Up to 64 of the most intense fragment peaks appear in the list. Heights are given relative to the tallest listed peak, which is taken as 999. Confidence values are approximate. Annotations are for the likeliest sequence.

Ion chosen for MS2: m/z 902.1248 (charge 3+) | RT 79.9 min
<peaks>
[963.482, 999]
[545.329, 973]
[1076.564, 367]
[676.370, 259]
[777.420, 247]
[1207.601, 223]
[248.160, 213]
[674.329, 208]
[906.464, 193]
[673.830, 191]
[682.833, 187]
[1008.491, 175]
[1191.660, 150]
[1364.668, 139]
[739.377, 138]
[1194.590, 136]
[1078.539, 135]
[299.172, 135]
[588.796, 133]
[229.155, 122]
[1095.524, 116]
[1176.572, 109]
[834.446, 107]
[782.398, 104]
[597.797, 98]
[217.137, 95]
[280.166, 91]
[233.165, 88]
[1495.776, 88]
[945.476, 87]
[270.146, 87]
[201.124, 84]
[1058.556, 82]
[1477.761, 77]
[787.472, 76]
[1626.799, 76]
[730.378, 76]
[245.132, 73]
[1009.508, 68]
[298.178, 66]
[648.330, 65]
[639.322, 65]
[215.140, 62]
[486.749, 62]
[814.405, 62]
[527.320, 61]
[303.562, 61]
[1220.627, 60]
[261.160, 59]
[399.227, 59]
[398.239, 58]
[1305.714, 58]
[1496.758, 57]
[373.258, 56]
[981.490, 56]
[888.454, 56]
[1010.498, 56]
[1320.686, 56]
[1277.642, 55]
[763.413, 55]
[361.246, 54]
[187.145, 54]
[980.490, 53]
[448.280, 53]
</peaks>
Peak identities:
y2 +TK	248.160
y3 +I	361.246
y4 +S	448.280
y5 +P	545.329
y6 +M	676.370
y7 +T	777.420
b3 +GLQ	299.172
b4 +V	398.239
b7 +VEH	763.413
b8 +A	834.446
b9 +C[Propionamide]	1008.491
b10 +S	1095.524
b11 +V	1194.590
b11^2	597.797
b12^2 +T	648.330
b14 +SL	1495.776
y5-H2O	527.320
b11-H2O	1176.572
b11-H2O^2	588.796
b12-H2O	1277.642
b12-H2O^2	639.322
b13-H2O	1364.668
b13-H2O^2	682.833
b14-H2O	1477.761
b14-H2O^2	739.377
IT-CO internal	187.145
VT internal	201.124
IT internal	215.140
PSI-H2O internal	280.166
PSI internal	298.178
Suggested sequence: GLQVVEHAC[Propionamide]SVTSLM[Oxidation]LGDTMPSITK, probability 80% / GLQVVEHAC[Propionamide]SVTSLMLGDTM[Oxidation]PSITK, probability 10%
Too few site-determining ions to place the modification firmly.
Source protein: Methylmalonate-semialdehyde/malonate-semialdehyde dehydrogenase [acylating], mitochondrial (ALDH6A1, Q07536) | Protein positions: 143-167

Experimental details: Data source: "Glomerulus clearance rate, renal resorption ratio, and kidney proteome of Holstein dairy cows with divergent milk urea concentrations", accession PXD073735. The analysed material came from Bos taurus. Protein digestion was performed with trypsin. The instrument used was Q Exactive HF.